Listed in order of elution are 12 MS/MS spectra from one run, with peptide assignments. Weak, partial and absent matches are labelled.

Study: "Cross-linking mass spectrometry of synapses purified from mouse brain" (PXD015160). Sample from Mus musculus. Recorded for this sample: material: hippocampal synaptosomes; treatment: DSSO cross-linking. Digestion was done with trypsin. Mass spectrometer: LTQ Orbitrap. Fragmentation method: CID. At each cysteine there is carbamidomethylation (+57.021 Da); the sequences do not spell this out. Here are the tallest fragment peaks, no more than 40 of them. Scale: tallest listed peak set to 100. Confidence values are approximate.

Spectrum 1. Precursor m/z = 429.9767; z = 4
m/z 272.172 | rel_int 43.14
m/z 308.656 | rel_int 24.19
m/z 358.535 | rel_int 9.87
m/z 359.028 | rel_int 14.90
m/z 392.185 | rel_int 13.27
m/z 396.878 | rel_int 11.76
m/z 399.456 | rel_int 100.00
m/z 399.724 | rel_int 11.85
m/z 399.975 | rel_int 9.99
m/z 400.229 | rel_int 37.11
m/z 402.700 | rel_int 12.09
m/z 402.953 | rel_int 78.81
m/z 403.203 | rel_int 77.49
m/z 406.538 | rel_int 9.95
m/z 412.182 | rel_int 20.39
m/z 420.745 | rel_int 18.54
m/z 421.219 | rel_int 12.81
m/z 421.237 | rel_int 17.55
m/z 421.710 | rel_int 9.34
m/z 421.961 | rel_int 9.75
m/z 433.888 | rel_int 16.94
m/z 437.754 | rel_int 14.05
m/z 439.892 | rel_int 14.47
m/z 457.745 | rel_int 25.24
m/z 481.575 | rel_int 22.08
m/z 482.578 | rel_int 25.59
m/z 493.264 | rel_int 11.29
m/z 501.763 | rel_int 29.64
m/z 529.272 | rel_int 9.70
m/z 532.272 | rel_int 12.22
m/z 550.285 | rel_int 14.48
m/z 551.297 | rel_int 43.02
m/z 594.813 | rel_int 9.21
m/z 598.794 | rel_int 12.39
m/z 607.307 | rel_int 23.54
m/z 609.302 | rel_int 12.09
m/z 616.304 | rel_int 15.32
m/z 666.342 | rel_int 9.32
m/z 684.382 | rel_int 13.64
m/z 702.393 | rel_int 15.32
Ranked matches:
  IM[Oxidation]VHPHVTAVSEQPR	good
Precursor error: -0.0 ppm; Share of listed intensity explained: 29%; Bonds covered: 5 of 14; Protein match: Msx2-interacting protein (Spen, Q62504); Position in protein: 3172-3186
Fragment ions: y2 at 272.172, b10^2 at 551.297, y3 at 400.229, b9^2 at 501.763, b13^3 at 482.578, y5^2 at 308.656, y5 at 616.304, b12^3 at 439.892, b11^3 at 396.878, y4 at 529.272, b11^2 at 594.813

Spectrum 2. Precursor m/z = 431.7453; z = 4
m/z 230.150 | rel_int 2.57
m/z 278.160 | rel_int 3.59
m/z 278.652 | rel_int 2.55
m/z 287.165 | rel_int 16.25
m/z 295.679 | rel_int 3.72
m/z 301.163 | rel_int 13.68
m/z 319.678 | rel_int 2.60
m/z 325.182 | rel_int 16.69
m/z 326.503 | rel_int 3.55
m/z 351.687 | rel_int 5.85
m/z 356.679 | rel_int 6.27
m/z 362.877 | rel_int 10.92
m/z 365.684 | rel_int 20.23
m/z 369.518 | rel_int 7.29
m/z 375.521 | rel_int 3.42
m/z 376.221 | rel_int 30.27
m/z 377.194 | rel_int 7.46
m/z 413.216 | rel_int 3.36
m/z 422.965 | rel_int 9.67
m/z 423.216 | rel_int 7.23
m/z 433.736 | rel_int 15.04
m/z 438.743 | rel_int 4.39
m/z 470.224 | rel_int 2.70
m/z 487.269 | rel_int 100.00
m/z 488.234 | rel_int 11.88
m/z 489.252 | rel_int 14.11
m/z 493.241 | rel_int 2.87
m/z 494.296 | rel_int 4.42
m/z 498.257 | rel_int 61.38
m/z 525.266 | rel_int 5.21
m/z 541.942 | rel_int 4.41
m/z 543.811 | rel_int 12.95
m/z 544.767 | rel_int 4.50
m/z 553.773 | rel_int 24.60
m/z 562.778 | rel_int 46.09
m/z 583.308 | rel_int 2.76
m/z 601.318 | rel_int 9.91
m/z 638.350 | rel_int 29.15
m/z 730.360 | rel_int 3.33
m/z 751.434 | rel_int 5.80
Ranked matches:
  NEAPLILPPDHPVRR	good
Precursor error: -0.5 ppm; Share of listed intensity explained: 35%; Bonds covered: 5 of 14; Protein match: Voltage-gated delayed rectifier potassium channel KCNH1 (Kcnh1, Q60603); Position in protein: 725-739
Fragment ions: y8^2 at 487.269, b6 at 638.350, y8^3 at 325.182, y9^2 at 543.811, y9^3 at 362.877, b7 at 751.434, b5 at 525.266, y13^3 at 494.296, y7^2 at 438.743

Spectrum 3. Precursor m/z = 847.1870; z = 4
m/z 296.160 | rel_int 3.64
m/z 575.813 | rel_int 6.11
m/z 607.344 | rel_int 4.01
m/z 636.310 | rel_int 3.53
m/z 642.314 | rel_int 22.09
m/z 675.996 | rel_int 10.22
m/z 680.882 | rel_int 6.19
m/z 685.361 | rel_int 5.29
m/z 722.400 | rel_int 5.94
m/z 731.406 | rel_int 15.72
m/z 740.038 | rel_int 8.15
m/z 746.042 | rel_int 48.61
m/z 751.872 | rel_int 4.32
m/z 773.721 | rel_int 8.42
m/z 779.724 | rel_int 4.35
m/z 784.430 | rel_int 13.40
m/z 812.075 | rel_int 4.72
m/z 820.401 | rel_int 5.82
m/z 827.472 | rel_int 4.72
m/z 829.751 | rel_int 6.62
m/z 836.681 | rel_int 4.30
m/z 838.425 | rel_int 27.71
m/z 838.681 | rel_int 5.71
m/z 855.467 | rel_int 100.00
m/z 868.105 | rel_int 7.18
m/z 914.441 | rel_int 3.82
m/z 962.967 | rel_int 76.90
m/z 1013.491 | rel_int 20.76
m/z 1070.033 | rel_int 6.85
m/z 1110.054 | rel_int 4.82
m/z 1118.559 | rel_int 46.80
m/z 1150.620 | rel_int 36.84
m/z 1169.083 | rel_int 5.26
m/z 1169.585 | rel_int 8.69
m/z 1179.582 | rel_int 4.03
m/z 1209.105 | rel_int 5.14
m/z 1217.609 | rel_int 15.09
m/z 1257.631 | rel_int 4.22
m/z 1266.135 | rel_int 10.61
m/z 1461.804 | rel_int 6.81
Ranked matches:
  LRGTQEVAPPTPLTPTSHTANTSPRPVSGMER	good
Precursor error: -0.6 ppm; Share of listed intensity explained: 88%; Bonds covered: 12 of 31; Protein match: Casein kinase I isoform delta (Csnk1d, Q9DC28); Position in protein: 334-365
Fragment ions: b8 at 855.467, y18^2 at 962.967, y21^3 at 746.042, y21^2 at 1118.559, b11 at 1150.620, y18^3 at 642.314, y19^2 at 1013.491, b14^2 at 731.406, y23^2 at 1217.609, b7 at 784.430, y24^2 at 1266.135, y19^3 at 675.996, y22^2+i at 1169.585, y25^3 at 868.105, y20^2 at 1070.033, b14 at 1461.804, b13^2 at 680.882, b11^2 at 575.813, b14-H2O^2 at 722.400, y15^2 at 820.401, b6 at 685.361, y22^2 at 1169.083, y23-NH3^2 at 1209.105, y21-NH3^2 at 1110.054, y23^3 at 812.075, a8 at 827.472, y22^3 at 779.724, y14^2 at 751.872, y24-NH3^2 at 1257.631, int(PPTPLT) at 607.344, y17^2 at 914.441, int(PPT) at 296.160

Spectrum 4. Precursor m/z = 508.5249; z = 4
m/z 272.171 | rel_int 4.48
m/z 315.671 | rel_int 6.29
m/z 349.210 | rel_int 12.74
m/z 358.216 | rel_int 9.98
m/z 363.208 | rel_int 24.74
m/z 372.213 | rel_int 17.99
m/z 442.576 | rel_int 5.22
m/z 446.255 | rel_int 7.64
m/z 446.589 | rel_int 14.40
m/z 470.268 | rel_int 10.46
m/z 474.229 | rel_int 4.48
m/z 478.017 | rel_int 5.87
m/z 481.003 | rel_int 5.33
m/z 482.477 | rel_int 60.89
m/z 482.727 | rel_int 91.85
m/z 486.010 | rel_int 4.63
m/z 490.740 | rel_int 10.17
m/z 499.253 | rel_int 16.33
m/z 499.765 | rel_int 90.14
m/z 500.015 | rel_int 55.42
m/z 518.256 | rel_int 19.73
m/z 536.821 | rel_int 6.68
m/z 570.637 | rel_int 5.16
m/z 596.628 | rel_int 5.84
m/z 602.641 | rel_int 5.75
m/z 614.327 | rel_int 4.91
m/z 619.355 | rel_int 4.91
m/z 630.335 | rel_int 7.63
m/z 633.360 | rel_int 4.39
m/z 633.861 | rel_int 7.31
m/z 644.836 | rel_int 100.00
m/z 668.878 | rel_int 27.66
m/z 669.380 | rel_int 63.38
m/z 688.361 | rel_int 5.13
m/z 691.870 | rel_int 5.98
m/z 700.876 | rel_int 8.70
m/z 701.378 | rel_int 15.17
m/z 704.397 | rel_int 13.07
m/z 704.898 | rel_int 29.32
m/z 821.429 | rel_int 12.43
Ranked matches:
  FRPQTISRPLM[Oxidation]GLGQADK	good
Precursor error: -1.3 ppm; Share of listed intensity explained: 34%; Bonds covered: 5 of 17; Protein match: Opioid growth factor receptor (Ogfr, Q99PG2); Position in protein: 285-302
Fragment ions: y12^2 at 644.836, y13-CH4SO^2 at 669.380, b6-H2O^2 at 363.208, y5 at 518.256, b6^2 at 372.213, y13^2 at 701.378, b12^2 at 700.876, b5 at 630.335, b5^2 at 315.671, b12-H2O^2 at 691.870, y7 at 688.361

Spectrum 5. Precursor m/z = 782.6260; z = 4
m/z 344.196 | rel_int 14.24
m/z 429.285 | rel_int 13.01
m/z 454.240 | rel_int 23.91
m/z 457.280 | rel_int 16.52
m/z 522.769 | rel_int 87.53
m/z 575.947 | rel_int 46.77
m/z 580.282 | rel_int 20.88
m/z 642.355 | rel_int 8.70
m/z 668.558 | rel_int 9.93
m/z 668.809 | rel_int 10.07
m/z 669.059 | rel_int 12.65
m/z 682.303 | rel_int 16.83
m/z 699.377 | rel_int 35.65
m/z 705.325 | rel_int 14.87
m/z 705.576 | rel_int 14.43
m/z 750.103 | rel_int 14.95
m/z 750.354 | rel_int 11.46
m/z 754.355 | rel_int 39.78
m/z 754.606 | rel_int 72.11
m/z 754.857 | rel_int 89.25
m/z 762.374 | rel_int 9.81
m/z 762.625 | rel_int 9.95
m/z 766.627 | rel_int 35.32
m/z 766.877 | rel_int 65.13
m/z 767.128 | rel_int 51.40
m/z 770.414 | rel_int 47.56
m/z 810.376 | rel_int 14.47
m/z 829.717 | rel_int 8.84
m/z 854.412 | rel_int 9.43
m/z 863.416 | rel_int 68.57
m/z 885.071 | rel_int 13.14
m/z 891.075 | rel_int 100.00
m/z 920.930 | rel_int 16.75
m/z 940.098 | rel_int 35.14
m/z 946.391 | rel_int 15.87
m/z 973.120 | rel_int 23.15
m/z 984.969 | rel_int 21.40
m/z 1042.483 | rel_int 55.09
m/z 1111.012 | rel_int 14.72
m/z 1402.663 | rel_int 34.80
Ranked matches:
  IPVFPNGSAAM[Oxidation]SVDPPKEDDHHAGPELQR	good
Precursor error: -2.6 ppm; Share of listed intensity explained: 90%; Bonds covered: 12 of 28; Protein match: Anion exchange protein (Slc4a7, J9RV59); Position in protein: 553-581
Fragment ions: y25^3 at 891.075, y28^4+2i at 754.857, y9^2 at 522.769, y28^4+i at 754.606, y15^2 at 863.416, precursor-CH4SO^4+i at 766.877, b20^2 at 1042.483, precursor-CH4SO^4+2i at 767.128, y7 at 770.414, y15^3 at 575.947, y28^4 at 754.355, y6 at 699.377, precursor-CH4SO^4 at 766.627, y26^3 at 940.098, b14 at 1402.663, y8^2 at 454.240, y27^3 at 973.120, b19^2 at 984.969, y10^2 at 580.282, int(PPKEDD) at 682.303, y16^2 at 920.930, b4 at 457.280, y26^4 at 705.325, b21^2 at 1111.012, b23^3 at 810.376, y26^4+i at 705.576, int(PVF) at 344.196, a4 at 429.285, y5 at 642.355

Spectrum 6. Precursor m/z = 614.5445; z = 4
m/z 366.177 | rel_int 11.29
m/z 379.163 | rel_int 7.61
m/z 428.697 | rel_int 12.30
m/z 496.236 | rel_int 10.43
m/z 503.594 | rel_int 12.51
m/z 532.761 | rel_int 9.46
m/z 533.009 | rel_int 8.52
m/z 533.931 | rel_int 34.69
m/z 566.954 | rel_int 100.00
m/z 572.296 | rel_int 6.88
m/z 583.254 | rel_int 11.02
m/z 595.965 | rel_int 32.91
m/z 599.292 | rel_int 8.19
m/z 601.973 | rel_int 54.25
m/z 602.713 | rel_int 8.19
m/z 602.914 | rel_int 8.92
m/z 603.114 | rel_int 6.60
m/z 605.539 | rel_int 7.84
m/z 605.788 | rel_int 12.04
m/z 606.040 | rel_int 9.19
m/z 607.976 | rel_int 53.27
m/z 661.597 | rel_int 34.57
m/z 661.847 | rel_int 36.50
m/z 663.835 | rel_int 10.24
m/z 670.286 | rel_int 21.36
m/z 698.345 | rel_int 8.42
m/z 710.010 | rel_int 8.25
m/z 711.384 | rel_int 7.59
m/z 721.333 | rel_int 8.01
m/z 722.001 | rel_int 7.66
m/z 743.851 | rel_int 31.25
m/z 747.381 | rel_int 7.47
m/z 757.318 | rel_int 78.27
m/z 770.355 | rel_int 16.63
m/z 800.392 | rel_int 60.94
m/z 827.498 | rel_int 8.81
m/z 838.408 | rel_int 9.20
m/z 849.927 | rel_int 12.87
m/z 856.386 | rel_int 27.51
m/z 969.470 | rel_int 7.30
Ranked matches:
  KSPSEARQDVDLCLVSSCEFK	good
Precursor error: -1.2 ppm; Share of listed intensity explained: 58%; Bonds covered: 8 of 20; Protein match: Microtubule-associated protein 1B (Map1b, P14873); Position in protein: 2067-2087
Fragment ions: b15^3 at 566.954, y6 at 757.318, b14^2 at 800.392, b14^3 at 533.931, b16^3 at 595.965, b13^2 at 743.851, y7 at 856.386, y5 at 670.286, b20^3 at 770.355, b15^2 at 849.927, y7^2 at 428.697, y4 at 583.254, b13^3 at 496.236, b12^2 at 663.835, b19^3 at 721.333, y6^2 at 379.163, y8 at 969.470

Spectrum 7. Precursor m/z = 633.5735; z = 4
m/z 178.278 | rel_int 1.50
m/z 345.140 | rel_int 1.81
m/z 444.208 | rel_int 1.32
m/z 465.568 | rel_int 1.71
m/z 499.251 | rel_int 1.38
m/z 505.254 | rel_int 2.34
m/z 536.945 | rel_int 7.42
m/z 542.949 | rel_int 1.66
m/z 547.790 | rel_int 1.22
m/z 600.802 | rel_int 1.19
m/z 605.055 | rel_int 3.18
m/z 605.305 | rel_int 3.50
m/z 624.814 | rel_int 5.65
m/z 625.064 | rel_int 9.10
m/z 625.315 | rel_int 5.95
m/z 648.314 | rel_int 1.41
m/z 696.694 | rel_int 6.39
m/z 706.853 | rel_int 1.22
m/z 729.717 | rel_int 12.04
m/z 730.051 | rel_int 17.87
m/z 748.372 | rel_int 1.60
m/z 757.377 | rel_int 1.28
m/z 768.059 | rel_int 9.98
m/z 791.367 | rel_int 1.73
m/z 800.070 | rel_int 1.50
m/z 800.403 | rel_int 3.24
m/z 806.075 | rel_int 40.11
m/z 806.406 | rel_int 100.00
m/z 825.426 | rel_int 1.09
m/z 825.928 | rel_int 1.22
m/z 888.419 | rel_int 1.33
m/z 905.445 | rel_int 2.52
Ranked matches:
  GRDRPAAFPNGSSVTLPHQVVDNP	good
Precursor error: -1.1 ppm; Share of listed intensity explained: 81%; Bonds covered: 8 of 23; Protein match: Adenylate cyclase type 3 (Adcy3, Q8VHH7); Position in protein: 1122-1145
Fragment ions: b23^3+i at 806.406, b23^3 at 806.075, b21^3+i at 730.051, b21^3 at 729.717, b22^3 at 768.059, b20^3 at 696.694, y8 at 905.445, b15^3 at 505.254, y3 at 345.140, y7-NH3 at 791.367, b16^3 at 542.949, b15-H2O^2 at 748.372, b13-H2O^2 at 648.314, y8-NH3 at 888.419, y4 at 444.208, b15^2 at 757.377, b14^2 at 706.853, y23^3 at 825.426

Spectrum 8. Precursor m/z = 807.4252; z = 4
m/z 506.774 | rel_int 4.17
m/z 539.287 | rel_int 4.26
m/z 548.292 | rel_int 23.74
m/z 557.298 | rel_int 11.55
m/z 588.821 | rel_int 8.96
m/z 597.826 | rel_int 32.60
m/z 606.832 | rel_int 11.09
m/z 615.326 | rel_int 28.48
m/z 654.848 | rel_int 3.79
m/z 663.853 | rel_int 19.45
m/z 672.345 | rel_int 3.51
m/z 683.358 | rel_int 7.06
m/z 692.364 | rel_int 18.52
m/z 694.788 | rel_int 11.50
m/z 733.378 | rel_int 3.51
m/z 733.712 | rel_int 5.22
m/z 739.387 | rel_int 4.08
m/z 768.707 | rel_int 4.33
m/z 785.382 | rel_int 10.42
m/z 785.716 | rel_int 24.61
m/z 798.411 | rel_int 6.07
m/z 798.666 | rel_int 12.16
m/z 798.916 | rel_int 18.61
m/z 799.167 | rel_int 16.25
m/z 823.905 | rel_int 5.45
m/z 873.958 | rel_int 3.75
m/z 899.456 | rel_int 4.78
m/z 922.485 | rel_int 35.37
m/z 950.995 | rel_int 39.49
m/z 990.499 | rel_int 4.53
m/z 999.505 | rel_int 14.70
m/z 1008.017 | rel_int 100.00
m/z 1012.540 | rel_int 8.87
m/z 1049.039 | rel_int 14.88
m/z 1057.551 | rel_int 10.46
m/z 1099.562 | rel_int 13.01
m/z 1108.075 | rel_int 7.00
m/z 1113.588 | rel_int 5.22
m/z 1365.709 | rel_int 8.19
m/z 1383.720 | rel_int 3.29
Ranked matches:
  VGAGEREVTLTVNGPPIISSTQTQHALHGEK	good
Precursor error: -0.8 ppm; Share of listed intensity explained: 77%; Bonds covered: 8 of 30; Protein match: Kin of IRRE-like protein 3 (Kirrel3, Q8BR86); Position in protein: 405-435
Fragment ions: y19^2 at 1008.017, y18^2 at 950.995, y17^2 at 922.485, b12-H2O^2 at 597.826, y17^3 at 615.326, b11-H2O^2 at 548.292, b13^2 at 663.853, b14^2 at 692.364, y20-NH3^2 at 1049.039, y19-NH3^2 at 999.505, y21-NH3^2 at 1099.562, b11^2 at 557.298, b12^2 at 606.832, y20^2 at 1057.551, b10 at 1012.540, b14-H2O at 1365.709, b14-H2O^2 at 683.358, y21^2 at 1108.075, b8 at 798.411, b11 at 1113.588, b9 at 899.456, b10^2 at 506.774, b13-H2O^2 at 654.848, y16^2 at 873.958, y19^3 at 672.345, b14 at 1383.720

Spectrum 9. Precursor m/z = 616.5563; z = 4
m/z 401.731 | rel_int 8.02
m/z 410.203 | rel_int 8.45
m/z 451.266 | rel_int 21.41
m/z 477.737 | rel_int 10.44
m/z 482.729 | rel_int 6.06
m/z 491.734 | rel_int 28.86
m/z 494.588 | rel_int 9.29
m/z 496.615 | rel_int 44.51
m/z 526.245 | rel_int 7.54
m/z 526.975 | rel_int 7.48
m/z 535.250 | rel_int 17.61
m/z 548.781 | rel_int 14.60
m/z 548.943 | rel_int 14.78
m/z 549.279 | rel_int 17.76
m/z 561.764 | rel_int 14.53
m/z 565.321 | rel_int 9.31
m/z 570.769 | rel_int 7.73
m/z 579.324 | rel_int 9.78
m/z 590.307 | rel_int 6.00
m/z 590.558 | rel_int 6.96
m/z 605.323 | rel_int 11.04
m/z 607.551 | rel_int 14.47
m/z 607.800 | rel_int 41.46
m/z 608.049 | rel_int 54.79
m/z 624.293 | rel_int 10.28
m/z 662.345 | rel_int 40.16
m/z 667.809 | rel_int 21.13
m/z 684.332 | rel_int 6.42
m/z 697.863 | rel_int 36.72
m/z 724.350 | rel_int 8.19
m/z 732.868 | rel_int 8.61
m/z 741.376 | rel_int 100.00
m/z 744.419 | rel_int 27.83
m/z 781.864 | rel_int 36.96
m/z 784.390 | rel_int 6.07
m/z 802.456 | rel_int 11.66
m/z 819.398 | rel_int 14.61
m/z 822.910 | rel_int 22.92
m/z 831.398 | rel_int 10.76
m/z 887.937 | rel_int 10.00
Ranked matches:
  QHVPLDEYSANLRDM[Oxidation]VQYLR	good
Precursor error: -2.1 ppm; Share of listed intensity explained: 55%; Bonds covered: 8 of 19; Protein match: Isoamyl acetate-hydrolyzing esterase 1 homolog (Iah1, Q9DB29); Position in protein: 100-119
Fragment ions: y12^2 at 741.376, y10^2 at 662.345, y11^2 at 697.863, b8^2 at 491.734, y13^2 at 822.910, y3 at 451.266, y13^3+i at 549.279, b9^2 at 535.250, y13^3 at 548.943, b7 at 819.398, y8^2 at 548.781, b10-H2O^2 at 561.764, y9^2 at 605.323, y4 at 579.324, y12^3 at 494.588, y12-NH3^2 at 732.868, b7^2 at 410.203, b10^2 at 570.769, b9-H2O^2 at 526.245, b12^2 at 684.332, b8-H2O^2 at 482.729

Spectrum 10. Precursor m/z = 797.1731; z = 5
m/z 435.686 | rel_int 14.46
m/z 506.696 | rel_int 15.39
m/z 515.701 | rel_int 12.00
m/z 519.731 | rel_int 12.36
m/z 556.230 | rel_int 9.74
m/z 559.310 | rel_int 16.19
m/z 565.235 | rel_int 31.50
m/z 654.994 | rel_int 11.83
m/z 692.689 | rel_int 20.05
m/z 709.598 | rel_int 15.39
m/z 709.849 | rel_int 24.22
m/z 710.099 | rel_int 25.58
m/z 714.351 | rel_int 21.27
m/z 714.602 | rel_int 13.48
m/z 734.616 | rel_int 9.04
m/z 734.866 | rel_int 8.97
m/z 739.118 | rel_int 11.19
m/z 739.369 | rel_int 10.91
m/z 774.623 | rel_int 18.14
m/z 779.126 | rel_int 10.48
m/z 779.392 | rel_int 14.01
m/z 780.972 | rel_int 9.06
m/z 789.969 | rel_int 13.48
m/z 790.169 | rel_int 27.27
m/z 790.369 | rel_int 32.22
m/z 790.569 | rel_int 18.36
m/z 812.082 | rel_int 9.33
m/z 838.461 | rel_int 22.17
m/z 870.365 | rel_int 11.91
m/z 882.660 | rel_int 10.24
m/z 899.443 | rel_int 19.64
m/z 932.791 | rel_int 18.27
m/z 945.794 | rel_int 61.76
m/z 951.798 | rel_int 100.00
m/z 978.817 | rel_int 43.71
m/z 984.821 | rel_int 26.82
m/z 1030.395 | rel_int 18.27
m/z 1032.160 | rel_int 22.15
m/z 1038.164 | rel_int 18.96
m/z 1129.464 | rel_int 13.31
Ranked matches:
  KSDAGM[Oxidation]YTCVGTNM[Oxidation]VGERDSDPAELTVFERPTFLR	tentative
Fragment ions: y25^3 at 951.798, b10^2 at 565.235, y26^3 at 984.821, y14^2 at 838.461, y27^3 at 1038.164, y24^3 at 932.791, b9 at 1030.395, y14^3 at 559.310, b9-H2O^2 at 506.696, b8^2 at 435.686, b10 at 1129.464, b9^2 at 515.701, b8 at 870.365, b10-H2O^2 at 556.230, y21^3 at 812.082

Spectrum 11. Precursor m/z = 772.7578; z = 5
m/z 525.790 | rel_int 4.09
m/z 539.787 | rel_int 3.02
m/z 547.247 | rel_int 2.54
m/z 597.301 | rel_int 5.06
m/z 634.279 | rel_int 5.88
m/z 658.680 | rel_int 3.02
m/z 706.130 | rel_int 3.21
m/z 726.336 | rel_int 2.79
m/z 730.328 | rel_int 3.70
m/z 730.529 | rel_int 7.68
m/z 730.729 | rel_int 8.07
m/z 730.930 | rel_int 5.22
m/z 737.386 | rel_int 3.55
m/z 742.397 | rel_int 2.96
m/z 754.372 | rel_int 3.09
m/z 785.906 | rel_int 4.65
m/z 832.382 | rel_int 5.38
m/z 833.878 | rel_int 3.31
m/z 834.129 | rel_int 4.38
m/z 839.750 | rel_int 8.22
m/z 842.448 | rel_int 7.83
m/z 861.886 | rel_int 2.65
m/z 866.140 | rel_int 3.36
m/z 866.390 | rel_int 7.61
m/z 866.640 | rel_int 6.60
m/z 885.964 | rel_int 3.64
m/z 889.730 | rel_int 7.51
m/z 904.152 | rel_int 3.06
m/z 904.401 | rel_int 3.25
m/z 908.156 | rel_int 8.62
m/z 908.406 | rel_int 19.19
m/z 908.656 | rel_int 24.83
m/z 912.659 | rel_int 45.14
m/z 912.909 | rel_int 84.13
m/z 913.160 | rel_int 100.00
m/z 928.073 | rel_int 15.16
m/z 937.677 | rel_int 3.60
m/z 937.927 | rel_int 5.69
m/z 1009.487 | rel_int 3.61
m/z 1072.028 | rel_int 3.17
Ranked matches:
  IVWESLHNVDGDGNFCDSEFHLRPPSDPETVYK	tentative
Fragment ions: y24^3 at 928.073, y31^5+2i at 730.729, y31^5+i at 730.529, y23^3 at 889.730, y21^3 at 832.382, y31^5+3i at 730.930, b10^2 at 597.301, y31^5 at 730.328, b15-NH3^2 at 833.878, b9^2 at 539.787, y18^3 at 726.336

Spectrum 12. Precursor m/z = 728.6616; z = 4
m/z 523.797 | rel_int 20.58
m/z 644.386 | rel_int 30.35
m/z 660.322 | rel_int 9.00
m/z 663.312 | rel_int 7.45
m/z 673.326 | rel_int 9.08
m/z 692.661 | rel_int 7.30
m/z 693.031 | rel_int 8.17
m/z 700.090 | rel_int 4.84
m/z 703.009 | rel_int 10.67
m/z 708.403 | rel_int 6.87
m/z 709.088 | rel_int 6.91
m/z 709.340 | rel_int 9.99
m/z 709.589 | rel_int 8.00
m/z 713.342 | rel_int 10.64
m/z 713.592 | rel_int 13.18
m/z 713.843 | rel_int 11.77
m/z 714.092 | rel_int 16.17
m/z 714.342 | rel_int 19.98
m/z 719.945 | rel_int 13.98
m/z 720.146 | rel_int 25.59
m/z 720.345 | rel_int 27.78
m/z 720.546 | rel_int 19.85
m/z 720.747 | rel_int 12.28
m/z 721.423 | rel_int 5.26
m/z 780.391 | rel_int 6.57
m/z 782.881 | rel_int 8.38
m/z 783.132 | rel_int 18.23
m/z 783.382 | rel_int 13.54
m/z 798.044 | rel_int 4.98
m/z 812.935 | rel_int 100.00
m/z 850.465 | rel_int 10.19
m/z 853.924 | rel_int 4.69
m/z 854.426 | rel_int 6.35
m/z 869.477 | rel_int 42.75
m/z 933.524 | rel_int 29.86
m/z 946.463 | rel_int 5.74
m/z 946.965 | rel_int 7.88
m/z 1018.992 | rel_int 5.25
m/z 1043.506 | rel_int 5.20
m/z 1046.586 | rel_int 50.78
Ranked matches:
  ISSLDSRRPSSPLIDIKPVEFGVLSAK	tentative
Fragment ions: b15^2 at 812.935, y10 at 1046.586, b16^2 at 869.477, y12^2 at 644.386, b17^2 at 933.524, y10^2 at 523.797, y8 at 850.465, y7 at 721.423